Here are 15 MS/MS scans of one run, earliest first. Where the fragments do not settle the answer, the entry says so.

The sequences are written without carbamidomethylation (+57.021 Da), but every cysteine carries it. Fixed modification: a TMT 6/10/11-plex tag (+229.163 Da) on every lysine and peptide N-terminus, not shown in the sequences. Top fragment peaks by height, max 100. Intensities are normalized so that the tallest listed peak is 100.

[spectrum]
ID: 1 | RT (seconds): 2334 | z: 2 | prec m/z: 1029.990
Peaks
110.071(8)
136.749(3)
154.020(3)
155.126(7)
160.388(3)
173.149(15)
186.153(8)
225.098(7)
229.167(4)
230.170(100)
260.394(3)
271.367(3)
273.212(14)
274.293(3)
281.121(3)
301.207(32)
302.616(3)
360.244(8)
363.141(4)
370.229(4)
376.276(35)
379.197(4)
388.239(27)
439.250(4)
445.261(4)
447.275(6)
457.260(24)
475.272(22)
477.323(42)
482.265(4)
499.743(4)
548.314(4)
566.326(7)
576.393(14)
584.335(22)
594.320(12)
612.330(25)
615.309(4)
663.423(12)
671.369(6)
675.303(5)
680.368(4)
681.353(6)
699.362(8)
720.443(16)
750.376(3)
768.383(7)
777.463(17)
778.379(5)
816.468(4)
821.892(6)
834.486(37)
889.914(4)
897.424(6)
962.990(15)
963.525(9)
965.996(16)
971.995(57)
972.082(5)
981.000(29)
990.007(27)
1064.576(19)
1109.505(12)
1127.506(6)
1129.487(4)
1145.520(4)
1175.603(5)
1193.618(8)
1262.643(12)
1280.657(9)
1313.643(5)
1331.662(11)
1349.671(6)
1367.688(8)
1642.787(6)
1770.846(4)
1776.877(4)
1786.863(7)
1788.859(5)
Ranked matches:
1. ASSHSPS(ph)S(ph)QPNLTK, 50%
2. ASSSHPS(ph)S(ph)QPNLTK, 10%
These differ by one swap of neighbours.
Peak assignments (best match): 110.071 [imm(H)], 230.170 [cleaved tag], 273.212 [a1], 301.207 [b1], 360.244 [a2], 370.229 [b2-H2O], 376.276 [y1], 388.239 [b2], 447.275 [a3], 457.260 [b3-H2O], 475.272 [b3], 477.323 [y2], 584.335 [a4], 594.320 [b4-H2O], 612.330 [b4], 671.369 [a5], 681.353 [b5-H2O], 699.362 [b5], 981.000 [precursor-H3PO4++], 1262.643 [y9-H3PO4], 1349.671 [y10-H3PO4]

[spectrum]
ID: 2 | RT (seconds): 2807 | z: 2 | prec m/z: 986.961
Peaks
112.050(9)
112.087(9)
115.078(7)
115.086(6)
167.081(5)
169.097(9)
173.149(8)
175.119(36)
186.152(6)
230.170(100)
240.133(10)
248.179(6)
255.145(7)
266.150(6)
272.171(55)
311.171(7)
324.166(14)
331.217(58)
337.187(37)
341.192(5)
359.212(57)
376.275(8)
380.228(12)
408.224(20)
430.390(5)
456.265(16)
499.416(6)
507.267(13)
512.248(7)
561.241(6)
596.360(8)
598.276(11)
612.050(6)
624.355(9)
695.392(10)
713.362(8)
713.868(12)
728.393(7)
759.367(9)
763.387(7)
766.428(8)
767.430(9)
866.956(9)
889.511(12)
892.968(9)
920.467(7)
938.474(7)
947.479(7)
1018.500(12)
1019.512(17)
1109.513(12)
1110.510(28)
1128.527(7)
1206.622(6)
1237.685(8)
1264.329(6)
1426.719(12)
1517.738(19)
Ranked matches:
1. EPPAAAPSAGGAAPCS(ph)PR, 99%
Peak assignments: 112.087 [imm(R-NH3)], 175.119 [y1], 230.170 [cleaved tag], 240.133 [PAA internal], 255.145 [y2-NH3], 266.150 [PPA internal], 272.171 [y2], 311.171 [PAAA internal], 331.217 [a1], 337.187 [PPAA internal], 341.192 [y3-H3PO4], 359.212 [b1], 408.224 [PPAAA internal], 456.265 [b2], 596.360 [a4], 598.276 [y5-H3PO4], 624.355 [b4], 695.392 [b5], 766.428 [b6], 1109.513 [y12-H3PO4], 1206.622 [b12]

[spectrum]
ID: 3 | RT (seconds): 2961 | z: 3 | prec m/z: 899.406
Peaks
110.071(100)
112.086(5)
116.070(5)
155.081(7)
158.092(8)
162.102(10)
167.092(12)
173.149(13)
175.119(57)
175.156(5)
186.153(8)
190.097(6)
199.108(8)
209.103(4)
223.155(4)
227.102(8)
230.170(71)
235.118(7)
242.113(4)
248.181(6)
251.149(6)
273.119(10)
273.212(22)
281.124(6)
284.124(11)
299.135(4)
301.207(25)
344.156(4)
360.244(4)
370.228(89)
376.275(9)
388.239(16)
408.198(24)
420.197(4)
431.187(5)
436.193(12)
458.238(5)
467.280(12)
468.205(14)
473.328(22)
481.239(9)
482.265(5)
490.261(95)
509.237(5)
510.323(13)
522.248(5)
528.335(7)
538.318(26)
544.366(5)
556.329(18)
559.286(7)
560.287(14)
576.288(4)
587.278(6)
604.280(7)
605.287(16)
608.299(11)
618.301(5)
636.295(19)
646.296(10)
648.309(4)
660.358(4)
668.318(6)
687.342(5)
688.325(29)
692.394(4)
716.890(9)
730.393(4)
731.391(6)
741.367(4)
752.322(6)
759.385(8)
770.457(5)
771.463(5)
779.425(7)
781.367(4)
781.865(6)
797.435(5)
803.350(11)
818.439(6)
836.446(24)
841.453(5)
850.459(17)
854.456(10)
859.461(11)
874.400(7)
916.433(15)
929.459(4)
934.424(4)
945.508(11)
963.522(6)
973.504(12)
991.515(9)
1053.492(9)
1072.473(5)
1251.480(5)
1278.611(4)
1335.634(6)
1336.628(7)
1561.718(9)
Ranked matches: no peptide assigned

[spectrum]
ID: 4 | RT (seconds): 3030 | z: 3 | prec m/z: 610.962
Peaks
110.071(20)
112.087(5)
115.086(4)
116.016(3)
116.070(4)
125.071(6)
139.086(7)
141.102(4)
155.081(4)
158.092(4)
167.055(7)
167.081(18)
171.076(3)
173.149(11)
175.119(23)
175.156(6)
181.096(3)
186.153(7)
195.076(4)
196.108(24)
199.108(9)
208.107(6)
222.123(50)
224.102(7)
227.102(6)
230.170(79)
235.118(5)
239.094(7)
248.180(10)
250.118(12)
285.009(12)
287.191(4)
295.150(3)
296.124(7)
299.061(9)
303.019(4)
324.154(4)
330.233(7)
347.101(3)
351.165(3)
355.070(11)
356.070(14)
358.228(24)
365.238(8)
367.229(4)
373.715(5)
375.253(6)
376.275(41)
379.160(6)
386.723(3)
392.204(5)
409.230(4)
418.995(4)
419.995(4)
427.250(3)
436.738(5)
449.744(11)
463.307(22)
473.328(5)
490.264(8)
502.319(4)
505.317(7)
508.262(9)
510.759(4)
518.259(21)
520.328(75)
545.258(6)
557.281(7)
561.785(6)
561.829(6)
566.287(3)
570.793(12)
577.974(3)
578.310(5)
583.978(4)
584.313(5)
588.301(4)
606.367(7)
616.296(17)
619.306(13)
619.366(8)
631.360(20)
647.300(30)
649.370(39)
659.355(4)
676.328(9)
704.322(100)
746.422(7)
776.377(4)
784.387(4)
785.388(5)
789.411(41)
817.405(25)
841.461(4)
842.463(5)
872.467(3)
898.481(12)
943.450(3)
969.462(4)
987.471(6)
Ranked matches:
1. QCEGITS(ph)PEGSK, 65%
2. QCEGIT(ph)SPEGSK, 35%
Localization is not certain.
Peak assignments (best match): 230.170 [cleaved tag], 330.233 [a1], 347.101 [CEG internal], 358.228 [b1], 373.715 [y5++], 376.275 [y1], 463.307 [y2], 490.264 [a2], 502.319 [y3-H2O], 518.259 [b2], 520.328 [y3], 619.306 [a3], 631.360 [y4-H2O], 647.300 [b3], 649.370 [y4], 676.328 [a4], 704.322 [b4], 746.422 [y5], 789.411 [a5], 817.405 [b5], 987.471 [b7-H3PO4]

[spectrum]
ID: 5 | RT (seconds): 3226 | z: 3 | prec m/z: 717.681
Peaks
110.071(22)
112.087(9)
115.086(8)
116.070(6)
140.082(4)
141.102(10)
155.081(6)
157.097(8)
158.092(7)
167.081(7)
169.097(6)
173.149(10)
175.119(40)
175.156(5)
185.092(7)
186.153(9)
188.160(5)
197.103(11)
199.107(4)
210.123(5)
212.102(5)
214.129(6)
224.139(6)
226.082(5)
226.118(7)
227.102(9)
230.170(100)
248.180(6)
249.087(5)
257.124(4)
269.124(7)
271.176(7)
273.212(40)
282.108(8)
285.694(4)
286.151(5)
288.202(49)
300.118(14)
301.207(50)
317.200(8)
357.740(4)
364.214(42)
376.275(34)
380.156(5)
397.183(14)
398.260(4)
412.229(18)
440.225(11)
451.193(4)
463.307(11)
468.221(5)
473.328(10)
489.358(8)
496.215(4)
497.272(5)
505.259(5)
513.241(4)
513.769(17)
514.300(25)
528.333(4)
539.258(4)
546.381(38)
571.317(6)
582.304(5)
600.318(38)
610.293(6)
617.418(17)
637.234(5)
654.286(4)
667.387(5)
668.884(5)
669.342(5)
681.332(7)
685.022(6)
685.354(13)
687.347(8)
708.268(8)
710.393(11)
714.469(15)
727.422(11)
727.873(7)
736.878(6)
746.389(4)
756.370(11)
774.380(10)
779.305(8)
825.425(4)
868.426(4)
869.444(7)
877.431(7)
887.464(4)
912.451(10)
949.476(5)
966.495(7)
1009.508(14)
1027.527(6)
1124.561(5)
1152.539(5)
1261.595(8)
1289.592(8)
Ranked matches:
1. APSDSSLGT(ph)PSDGRPELR, 98%
Peak assignments: 112.087 [imm(R-NH3)], 158.092 [y1-NH3], 175.119 [y1], 230.170 [cleaved tag], 271.176 [y2-NH3], 273.212 [a1], 282.108 [PSD-H2O internal], 288.202 [y2], 300.118 [PSD internal], 301.207 [b1], 364.214 [y6++], 398.260 [b2], 440.225 [GRPE internal], 497.272 [y4-NH3], 505.259 [y9-NH3++], 513.241 [PSDGR internal], 513.769 [y9++], 514.300 [y4], 582.304 [b4-H2O], 600.318 [b4], 610.293 [PSDGRP internal], 669.342 [b5-H2O], 685.022 [precursor-H3PO4+++], 685.354 [precursor-H3PO4+++ isotope], 687.347 [b5], 710.393 [y6-NH3], 727.422 [y6], 746.389 [a6], 756.370 [b6-H2O], 774.380 [b6], 825.425 [y7-NH3], 887.464 [b7], 912.451 [y8-NH3], 1009.508 [y9-NH3], 1027.527 [b9-H3PO4]

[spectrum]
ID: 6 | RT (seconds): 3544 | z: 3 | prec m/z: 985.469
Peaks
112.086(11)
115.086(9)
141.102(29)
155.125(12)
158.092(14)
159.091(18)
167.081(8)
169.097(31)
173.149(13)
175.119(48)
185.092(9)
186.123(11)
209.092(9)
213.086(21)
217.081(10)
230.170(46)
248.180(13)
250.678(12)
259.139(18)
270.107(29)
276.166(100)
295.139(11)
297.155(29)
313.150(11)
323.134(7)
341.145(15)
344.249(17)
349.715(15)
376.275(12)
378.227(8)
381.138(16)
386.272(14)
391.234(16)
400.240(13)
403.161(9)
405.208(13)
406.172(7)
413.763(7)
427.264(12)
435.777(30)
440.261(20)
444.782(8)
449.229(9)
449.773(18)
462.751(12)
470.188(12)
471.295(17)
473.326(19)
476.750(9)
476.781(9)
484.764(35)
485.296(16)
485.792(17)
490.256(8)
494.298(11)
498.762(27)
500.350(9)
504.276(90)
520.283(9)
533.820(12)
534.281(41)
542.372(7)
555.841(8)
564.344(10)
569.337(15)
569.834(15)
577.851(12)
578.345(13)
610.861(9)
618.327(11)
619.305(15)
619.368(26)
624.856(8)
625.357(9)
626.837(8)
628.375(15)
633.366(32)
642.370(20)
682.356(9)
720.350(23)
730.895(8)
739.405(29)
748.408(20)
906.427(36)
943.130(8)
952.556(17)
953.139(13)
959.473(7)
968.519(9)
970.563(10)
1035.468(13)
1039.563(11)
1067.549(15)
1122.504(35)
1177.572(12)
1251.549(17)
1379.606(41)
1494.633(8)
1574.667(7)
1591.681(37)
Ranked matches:
1. RRSS(ph)TVAPAQPDGAESEWTDVETR, 55%
2. RRS(ph)STVAPAQPDGAESEWTDVETR, 40%
Localization is not certain.
Peak assignments (best match): 112.086 [imm(R-NH3)], 141.102 [AP-CO internal], 158.092 [y1-NH3], 159.091 [imm(W)], 169.097 [AP internal], 175.119 [y1], 185.092 [PD-CO internal], 213.086 [PD internal], 217.081 [ES internal], 230.170 [cleaved tag], 259.139 [y2-NH3], 270.107 [PDG internal], 276.166 [y2], 297.155 [PAQ internal], 341.145 [QPD internal], 349.715 [b4-H3PO4++], 386.272 [b1], 400.240 [b5-H3PO4++], 403.161 [SEW internal], 405.208 [y3], 449.229 [b5++], 449.773 [b6-H3PO4++], 470.188 [PDGAE internal], 485.296 [b7-H3PO4++], 498.762 [b6++], 504.276 [y4], 533.820 [b8-H3PO4++], 534.281 [b7++], 542.372 [b2], 569.337 [b9-H3PO4++], 569.834 [b9-H3PO4++ isotope], 618.327 [b9++], 619.305 [y5], 633.366 [b10-H3PO4++], 682.356 [b10++], 720.350 [y6], 739.405 [b12-H3PO4++], 906.427 [y7], 1035.468 [y8], 1039.563 [a7], 1067.549 [b7], 1122.504 [y9], 1251.549 [y10], 1379.606 [y12], 1494.633 [y13], 1574.667 [y14-NH3], 1591.681 [y14]

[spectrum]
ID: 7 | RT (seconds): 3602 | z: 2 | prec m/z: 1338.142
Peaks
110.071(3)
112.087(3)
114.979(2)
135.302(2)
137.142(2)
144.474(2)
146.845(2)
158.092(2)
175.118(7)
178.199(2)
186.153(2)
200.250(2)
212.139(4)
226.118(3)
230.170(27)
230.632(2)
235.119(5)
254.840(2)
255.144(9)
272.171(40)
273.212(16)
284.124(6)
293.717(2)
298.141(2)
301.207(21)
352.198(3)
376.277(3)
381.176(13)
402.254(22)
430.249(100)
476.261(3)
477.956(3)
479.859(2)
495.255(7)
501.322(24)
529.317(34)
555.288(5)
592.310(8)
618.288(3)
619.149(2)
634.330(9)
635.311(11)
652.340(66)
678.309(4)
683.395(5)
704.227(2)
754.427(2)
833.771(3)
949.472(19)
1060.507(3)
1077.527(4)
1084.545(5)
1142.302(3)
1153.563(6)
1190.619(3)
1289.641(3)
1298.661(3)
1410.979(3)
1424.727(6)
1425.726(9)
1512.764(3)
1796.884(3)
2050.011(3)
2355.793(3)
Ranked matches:
1. AEVPGATGGDS(ph)PHLQPAEPPGEPR, 99%
Peak assignments: 110.071 [imm(H)], 112.087 [imm(R-NH3)], 158.092 [y1-NH3], 175.118 [y1], 226.118 [QP internal], 230.170 [cleaved tag], 235.119 [PH internal], 255.144 [y2-NH3], 272.171 [y2], 273.212 [a1], 284.124 [PGE internal], 298.141 [PAE internal], 301.207 [b1], 381.176 [EPPG internal], 402.254 [a2], 430.249 [b2], 476.261 [PHLQ internal], 501.322 [a3], 529.317 [b3], 555.288 [y5], 634.330 [y6-H2O], 635.311 [y6-NH3], 652.340 [y6], 683.395 [b5], 754.427 [b6], 949.472 [y9], 1060.507 [y10-NH3], 1077.527 [y10], 1084.545 [b10], 1153.563 [b11-H3PO4], 1190.619 [y11], 1424.727 [y13], 1425.726 [y13 isotope]

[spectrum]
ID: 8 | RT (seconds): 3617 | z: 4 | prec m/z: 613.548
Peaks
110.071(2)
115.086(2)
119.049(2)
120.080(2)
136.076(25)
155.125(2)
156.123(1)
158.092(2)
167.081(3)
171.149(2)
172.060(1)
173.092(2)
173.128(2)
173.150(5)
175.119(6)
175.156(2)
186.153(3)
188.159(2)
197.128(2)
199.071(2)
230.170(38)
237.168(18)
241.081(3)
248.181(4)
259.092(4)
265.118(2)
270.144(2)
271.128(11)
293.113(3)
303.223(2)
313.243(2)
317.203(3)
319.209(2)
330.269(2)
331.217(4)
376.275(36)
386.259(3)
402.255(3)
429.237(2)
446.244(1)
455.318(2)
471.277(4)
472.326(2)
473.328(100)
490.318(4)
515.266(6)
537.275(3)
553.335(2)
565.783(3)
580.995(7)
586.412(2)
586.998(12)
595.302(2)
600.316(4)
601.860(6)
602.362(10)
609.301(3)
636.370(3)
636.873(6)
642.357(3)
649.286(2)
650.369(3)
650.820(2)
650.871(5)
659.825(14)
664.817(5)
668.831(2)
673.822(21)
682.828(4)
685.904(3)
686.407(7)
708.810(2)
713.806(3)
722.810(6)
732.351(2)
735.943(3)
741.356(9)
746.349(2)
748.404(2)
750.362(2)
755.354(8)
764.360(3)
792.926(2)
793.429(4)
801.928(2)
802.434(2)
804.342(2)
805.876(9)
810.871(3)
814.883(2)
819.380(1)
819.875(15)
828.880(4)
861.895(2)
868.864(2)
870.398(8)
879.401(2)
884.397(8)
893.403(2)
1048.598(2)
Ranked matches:
1. TAS(ph)ETRSEGSEYEEIPK, 80%
2. TASET(ph)RSEGSEYEEIPK, 15%
Localization is not certain.
Peak assignments (best match): 136.076 [imm(Y)], 230.170 [cleaved tag], 237.168 [y2++], 241.081 [EE-H2O internal], 259.092 [EE internal], 265.118 [EY-CO internal], 293.113 [EY internal], 303.223 [a1], 331.217 [b1], 376.275 [y1], 402.255 [b2], 429.237 [b6-H3PO4++], 455.318 [y2-H2O], 471.277 [b3-H3PO4], 473.328 [y2], 537.275 [b8-H3PO4++], 565.783 [b9-H3PO4++], 586.412 [y3], 600.316 [b4-H3PO4], 649.286 [b10-H2O++], 673.822 [b11-H3PO4++], 713.806 [b11-H2O++], 722.810 [b11++], 755.354 [b12-H3PO4++], 804.342 [b12++], 819.875 [b13-H3PO4++], 868.864 [b13++], 884.397 [b14-H3PO4++]

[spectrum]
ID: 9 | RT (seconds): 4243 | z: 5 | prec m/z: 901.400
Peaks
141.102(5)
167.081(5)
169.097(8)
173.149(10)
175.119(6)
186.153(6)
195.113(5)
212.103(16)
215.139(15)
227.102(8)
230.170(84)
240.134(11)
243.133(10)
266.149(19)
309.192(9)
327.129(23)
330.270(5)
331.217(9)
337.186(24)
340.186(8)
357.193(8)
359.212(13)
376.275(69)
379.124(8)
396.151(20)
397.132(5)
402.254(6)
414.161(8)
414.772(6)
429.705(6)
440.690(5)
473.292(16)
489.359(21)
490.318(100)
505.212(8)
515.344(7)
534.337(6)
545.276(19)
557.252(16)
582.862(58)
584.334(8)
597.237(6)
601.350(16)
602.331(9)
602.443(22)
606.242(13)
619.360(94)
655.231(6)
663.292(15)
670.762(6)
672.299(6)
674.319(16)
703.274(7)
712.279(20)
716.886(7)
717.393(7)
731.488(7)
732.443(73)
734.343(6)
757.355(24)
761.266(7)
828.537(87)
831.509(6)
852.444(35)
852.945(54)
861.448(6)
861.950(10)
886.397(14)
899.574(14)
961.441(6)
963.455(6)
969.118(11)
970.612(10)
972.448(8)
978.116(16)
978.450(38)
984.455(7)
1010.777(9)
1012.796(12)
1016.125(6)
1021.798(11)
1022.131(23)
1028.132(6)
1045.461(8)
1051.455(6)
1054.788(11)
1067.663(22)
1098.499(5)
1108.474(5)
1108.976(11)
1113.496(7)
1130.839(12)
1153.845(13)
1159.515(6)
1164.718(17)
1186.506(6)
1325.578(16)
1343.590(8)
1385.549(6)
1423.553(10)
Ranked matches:
1. EGEET(ph)EGS(ph)EEDDKENDKTEEMPNDSVLENK, 30%
2. EGEETEGS(ph)EEDDKENDKT(ph)EEMPNDSVLENK, 20%
3. EGEETEGS(ph)EEDDKENDKTEEMPNDS(ph)VLENK, 15%
4. EGEET(ph)EGSEEDDKENDKT(ph)EEMPNDSVLENK, 10%
Localization is not certain.
Peak assignments (best match): 230.170 [cleaved tag], 327.129 [PND internal], 331.217 [a1], 359.212 [b1], 376.275 [y1], 414.161 [PNDS internal], 473.292 [y2-NH3], 490.318 [y2], 545.276 [b3], 601.350 [y3-H2O], 602.331 [y3-NH3], 619.360 [y3], 674.319 [b4], 717.393 [KTEE internal], 732.443 [y4], 757.355 [b5-H3PO4], 831.509 [y5], 886.397 [b6-H3PO4]

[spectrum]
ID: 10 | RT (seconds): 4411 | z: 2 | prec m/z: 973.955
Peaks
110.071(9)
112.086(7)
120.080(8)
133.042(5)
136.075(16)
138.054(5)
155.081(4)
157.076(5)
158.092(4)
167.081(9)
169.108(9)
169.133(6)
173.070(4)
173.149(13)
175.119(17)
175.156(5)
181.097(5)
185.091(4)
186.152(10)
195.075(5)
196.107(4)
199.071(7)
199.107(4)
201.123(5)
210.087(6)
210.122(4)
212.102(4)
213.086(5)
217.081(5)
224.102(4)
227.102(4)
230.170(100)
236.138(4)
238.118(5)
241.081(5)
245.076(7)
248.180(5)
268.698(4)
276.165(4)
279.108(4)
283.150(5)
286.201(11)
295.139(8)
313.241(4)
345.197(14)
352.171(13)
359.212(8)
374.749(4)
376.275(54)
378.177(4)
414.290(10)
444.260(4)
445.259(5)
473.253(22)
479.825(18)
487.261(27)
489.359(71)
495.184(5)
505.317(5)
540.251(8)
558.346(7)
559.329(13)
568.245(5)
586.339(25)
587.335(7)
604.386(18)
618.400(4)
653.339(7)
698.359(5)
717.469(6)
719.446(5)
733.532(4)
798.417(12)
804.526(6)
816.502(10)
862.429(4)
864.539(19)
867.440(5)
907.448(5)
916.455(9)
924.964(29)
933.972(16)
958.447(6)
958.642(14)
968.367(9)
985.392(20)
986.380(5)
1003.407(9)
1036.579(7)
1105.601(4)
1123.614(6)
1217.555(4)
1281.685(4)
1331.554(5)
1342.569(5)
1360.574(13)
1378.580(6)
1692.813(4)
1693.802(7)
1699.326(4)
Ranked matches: no peptide assigned

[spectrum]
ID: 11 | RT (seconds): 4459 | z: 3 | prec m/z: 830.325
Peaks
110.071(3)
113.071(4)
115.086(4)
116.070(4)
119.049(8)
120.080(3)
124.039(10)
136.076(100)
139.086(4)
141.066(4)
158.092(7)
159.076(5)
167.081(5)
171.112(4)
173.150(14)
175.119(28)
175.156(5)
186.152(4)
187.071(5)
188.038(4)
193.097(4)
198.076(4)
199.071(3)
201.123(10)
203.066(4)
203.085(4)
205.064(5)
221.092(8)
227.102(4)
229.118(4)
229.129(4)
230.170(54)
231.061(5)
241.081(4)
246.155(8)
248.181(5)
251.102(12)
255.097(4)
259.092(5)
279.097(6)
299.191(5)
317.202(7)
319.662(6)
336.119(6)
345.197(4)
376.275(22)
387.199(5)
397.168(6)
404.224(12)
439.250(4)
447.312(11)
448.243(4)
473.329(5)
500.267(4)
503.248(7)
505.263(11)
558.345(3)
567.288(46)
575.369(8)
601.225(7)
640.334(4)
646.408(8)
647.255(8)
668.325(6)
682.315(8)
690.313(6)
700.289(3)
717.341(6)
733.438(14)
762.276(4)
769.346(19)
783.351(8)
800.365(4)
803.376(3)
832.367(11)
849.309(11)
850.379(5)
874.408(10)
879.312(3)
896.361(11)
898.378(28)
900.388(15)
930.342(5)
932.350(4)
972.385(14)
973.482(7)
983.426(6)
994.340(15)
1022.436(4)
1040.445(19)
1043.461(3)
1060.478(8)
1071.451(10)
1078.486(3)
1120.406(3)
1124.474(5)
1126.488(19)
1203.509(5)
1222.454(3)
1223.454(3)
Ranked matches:
1. SMGYDDLDY(ph)GM(ox)M(ox)SDYGTAR, 90%
2. SMGYDDLDYGM(ox)M(ox)S(ph)DYGTAR, 5%
Localization is not certain.
Peak assignments (best match): 136.076 [imm(Y)], 158.092 [y1-NH3], 175.119 [y1], 229.129 [y2-NH3], 230.170 [cleaved tag], 246.155 [y2], 317.202 [b1], 336.119 [GYD internal], 387.199 [y4-NH3], 404.224 [y4], 448.243 [b2], 505.263 [b3], 567.288 [y5], 640.334 [a4], 668.325 [b4], 682.315 [y6], 769.346 [y7], 783.351 [b5], 898.378 [b6], 1126.488 [b8]

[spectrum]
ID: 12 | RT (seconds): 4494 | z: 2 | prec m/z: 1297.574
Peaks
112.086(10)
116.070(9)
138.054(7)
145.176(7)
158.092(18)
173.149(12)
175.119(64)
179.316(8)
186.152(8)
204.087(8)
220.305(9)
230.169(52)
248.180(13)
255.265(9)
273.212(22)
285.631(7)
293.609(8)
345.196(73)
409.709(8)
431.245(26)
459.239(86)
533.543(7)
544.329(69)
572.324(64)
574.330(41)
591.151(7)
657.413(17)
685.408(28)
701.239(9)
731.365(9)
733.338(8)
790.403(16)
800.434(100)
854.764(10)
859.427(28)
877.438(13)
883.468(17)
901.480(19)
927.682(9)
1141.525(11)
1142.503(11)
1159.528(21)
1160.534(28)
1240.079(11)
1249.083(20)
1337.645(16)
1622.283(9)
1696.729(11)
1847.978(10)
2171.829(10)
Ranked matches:
1. DNLLDTYSADQGDS(ph)SEGGTLAR, 90%
2. DNLLDTYS(ph)ADQGDSSEGGTLAR, 5%
Localization is not certain.
Peak assignments (best match): 112.086 [imm(R-NH3)], 158.092 [y1-NH3], 175.119 [y1], 230.169 [cleaved tag], 345.196 [b1], 431.245 [a2], 459.239 [b2], 544.329 [a3], 572.324 [b3], 574.330 [y6], 657.413 [a4], 685.408 [b4], 790.403 [y8], 800.434 [b5], 859.427 [y9-H3PO4], 883.468 [b6-H2O], 901.480 [b6], 1159.528 [y12-H3PO4], 1160.534 [y12-H3PO4 isotope], 1337.645 [b10], 1696.729 [y17-H3PO4]

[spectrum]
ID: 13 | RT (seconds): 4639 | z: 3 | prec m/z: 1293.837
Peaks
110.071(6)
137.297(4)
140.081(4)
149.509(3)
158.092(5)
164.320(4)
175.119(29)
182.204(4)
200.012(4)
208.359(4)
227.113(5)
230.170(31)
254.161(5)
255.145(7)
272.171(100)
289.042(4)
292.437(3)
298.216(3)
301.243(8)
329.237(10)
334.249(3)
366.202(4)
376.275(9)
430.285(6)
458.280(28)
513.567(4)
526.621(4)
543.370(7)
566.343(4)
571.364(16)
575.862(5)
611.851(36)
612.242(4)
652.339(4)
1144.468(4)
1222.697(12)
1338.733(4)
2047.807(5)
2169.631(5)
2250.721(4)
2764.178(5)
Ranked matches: no peptide assigned

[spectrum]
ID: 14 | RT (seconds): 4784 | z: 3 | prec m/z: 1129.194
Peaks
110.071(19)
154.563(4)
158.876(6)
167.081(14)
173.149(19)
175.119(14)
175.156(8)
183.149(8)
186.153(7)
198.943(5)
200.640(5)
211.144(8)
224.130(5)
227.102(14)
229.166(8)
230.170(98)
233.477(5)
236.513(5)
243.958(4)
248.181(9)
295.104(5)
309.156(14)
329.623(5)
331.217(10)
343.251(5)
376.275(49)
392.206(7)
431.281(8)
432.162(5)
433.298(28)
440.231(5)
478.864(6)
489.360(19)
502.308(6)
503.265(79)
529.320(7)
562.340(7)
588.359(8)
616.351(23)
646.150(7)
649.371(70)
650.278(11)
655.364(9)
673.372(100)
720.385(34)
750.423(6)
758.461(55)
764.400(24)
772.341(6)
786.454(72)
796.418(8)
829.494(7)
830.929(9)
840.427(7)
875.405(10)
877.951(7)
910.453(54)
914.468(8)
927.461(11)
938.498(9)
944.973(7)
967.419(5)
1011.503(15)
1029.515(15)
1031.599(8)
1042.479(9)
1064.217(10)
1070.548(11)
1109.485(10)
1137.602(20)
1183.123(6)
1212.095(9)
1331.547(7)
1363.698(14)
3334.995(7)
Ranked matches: no reliable match

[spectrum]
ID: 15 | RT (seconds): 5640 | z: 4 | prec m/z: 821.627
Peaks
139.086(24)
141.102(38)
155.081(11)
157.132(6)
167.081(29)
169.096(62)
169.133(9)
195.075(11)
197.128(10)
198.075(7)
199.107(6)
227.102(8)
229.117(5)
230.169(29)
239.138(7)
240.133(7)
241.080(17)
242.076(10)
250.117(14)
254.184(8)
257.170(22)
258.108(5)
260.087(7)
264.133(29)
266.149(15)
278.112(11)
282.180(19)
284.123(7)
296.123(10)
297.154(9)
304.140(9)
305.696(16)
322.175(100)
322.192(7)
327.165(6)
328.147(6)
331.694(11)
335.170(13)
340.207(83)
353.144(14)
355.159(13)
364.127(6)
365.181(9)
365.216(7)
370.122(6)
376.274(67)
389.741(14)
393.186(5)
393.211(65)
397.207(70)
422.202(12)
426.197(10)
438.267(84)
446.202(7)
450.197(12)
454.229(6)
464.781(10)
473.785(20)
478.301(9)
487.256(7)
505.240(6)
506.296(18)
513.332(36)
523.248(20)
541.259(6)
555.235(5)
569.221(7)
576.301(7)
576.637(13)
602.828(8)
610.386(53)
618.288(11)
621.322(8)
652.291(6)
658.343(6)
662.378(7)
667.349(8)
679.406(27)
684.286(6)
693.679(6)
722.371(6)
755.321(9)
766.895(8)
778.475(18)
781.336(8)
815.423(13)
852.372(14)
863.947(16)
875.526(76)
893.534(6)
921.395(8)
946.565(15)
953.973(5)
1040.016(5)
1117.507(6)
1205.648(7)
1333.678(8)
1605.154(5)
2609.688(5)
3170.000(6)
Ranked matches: no confident match

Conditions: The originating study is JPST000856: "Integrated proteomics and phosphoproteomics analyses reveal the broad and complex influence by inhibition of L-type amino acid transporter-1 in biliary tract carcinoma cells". The sample originates from Homo sapiens. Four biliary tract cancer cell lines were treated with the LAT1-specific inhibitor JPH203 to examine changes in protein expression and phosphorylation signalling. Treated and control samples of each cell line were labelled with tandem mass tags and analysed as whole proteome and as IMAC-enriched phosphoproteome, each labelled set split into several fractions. Conditions of this sample: strain: HuCCT1; material: biliary tract cancer cells; extract: IMAC phosphopeptide enrichment. enzyme=trypsin. Note that the instrument was Q Exactive.